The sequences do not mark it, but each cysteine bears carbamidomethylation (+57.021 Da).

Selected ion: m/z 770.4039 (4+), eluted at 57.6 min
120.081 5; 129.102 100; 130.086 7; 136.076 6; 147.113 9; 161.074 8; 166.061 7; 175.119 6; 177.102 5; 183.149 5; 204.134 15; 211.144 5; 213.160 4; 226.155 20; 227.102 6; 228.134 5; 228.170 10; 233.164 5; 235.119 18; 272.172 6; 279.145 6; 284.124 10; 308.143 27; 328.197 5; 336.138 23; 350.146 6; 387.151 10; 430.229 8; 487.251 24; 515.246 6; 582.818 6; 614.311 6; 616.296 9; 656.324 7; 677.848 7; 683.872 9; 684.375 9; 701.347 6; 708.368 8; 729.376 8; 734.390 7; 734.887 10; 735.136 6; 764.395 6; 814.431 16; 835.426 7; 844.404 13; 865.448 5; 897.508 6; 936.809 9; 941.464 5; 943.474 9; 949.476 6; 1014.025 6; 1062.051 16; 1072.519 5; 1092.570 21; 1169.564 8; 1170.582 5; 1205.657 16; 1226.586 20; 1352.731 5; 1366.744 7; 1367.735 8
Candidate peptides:
1. [Carbamyl]-VKGDVDVSLPKVESDLKGPEVDIEGPEGK	very strong
Chemical formula: C133H220N34O49
Calculated monoisotopic mass: 3077.5768 Da
Precursor mass error: +3.1 ppm
Order not shown by the fragments: D4-L9, P10-K11, V12-E13, S14-D15, P26-E27
What each peak is: 129.10: y1-H2O, 130.09: y1-NH3, 147.11: y1, 204.13: y2, 284.12: GPE internal, 328.20: b3, 387.15: GDVD internal, 430.23: y4, 487.25: y5, 582.82: b11-NH3++, 616.30: y6, 656.32: PKVESD internal, 677.85: y13++, 708.37: y20+++, 729.38: y7, 734.39: y14++, 734.89: y28++++, 735.14: y28++++ M+1, 835.43: y16++, 844.40: y8, 936.81: y27+++, 943.47: y9, 949.48: y18++, 1062.05: y20++, 1072.52: y10, 1169.56: y11, 1226.59: y12

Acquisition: The material is from Homo sapiens. Recorded for this sample: clinical group: histologically normal; time: fetal; material: ovary; extract: basic reversed-phase peptide fractionation; method: basic reversed-phase fractionation, LTQ Orbitrap Elite; fraction: 03. The peptides come from proteins digested with trypsin. Fragmentation type: HCD.